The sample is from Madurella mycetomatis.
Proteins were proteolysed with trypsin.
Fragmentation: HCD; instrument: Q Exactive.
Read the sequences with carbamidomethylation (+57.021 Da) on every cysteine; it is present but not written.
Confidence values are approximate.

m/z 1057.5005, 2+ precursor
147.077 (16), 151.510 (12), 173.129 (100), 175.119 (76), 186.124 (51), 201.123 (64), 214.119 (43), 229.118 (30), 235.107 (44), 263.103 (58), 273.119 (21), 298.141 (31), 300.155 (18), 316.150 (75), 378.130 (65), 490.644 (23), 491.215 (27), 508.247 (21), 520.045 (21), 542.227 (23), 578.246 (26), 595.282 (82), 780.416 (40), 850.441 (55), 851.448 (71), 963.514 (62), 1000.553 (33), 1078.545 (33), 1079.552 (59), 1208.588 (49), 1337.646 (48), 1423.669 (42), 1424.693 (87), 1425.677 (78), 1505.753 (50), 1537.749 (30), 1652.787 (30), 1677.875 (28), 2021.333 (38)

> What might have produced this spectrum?
SIDFDLSEEDIAAISAFDR (99%)

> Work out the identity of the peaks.
- y1, 175.119
- y4, 508.247
- y5, 595.282
- y8, 850.441
- y9, 963.514
- y10, 1078.545
- y13, 1423.669
- b2, 201.123
- b3, 316.150
- b5, 578.246
- y2-NH3, 273.119
- b3-H2O, 298.141
- a2, 173.129
- DIA internal, 300.155
- DFD internal, 378.130
- IDFD internal, 491.215

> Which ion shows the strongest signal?
m/z 173.129 is assigned as a2, that is, the first 2 residues (SI), charge 1+, minus CO.

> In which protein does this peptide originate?
NAD(P)H-dependent D-xylose reductase XYR1 (MMYC01_200658, A0A175WGS1), residues 284 to 302.

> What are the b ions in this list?
b2, b3 and b5.